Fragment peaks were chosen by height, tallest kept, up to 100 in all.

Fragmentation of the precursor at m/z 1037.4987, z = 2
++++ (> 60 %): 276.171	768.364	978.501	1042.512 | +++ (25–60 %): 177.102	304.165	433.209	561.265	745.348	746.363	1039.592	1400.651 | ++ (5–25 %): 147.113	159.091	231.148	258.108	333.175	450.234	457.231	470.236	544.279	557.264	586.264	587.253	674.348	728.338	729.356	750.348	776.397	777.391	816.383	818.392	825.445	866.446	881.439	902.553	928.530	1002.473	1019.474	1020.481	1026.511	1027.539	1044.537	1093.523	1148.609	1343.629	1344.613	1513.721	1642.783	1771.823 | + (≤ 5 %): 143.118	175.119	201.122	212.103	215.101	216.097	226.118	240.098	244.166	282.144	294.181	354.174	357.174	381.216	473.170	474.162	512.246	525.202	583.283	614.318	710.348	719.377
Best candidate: [+57.0215]-FVEQLGSYDPLPNSHGEK - 0.75
Annotation: y1 147.113; y3 333.175; y4 470.236; y5 557.264; y7 768.364; y8 881.439; y9 978.501; y10 1093.523; y12 1343.629; y13 1400.651; y14 1513.721; b2 304.165; b3 433.209; b4 561.265; b5 674.348; b7 818.392; y7-H2O 750.348; a1 177.102; a2 276.171; PN internal 212.103; EQ-H2O internal 240.098; EQ internal 258.108; VEQ internal 357.174

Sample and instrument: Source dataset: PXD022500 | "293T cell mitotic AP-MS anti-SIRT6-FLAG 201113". Material from Homo sapiens was analysed. The sample: strain: HEK293T; material: cells; treatment: paclitaxel (mitotic arrest); time: mitosis; medium: DMEM with 10% fetal bovine serum; extract: anti-FLAG immunoprecipitation, in-gel digest. Enzyme used for proteolysis: trypsin. Spectra were acquired by HCD fragmentation; the instrument was Q Exactive HF.